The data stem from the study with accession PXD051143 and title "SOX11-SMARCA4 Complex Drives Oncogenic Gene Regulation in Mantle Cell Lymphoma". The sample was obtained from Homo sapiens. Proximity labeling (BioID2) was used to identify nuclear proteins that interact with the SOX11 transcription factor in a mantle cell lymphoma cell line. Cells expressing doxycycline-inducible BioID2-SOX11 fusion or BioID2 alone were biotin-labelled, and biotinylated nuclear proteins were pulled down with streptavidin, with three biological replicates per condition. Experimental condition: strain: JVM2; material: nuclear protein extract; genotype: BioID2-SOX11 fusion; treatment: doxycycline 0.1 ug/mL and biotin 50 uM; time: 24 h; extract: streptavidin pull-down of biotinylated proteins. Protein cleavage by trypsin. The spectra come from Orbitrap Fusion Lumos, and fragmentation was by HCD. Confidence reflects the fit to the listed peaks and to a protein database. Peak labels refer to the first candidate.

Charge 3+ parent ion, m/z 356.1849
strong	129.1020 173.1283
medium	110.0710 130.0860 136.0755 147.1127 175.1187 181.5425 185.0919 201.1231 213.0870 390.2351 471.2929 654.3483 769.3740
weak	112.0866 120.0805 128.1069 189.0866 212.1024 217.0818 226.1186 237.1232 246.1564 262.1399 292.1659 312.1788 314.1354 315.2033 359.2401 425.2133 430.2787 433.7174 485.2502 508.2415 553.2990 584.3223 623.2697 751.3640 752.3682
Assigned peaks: 147.1127 = y1 +K, 262.1399 = y2 +D, 390.2351 = y3 +K, 553.2990 = y4 +Y, 654.3483 = y5 +T, 769.3740 = y6 +D, 433.7174 = y7++ +P, 201.1231 = b2 +SL, 129.1020 = y1-H2O, 130.0860 = y1-NH3, 751.3640 = y6-H2O, 173.1283 = a2, 185.0919 = int PD-CO, 189.0866 = int DT-CO, 213.0870 = int PD, 217.0818 = int DT, 292.1659 = int YK, 314.1354 = int PDT, 508.2415 = int DTYK, 136.0755 = immonium Y
ID: SLPDTYKDK 99%
PTMs: none
Formula: C47H75N11O17
Monoisotopic mass: 1065.5342 Da
Error: -1.3 ppm
Matched intensity: 71%
Bonds covered: 7 of 8
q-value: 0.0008
Taxon: Homo sapiens
Neutral mass: 1065.533 Da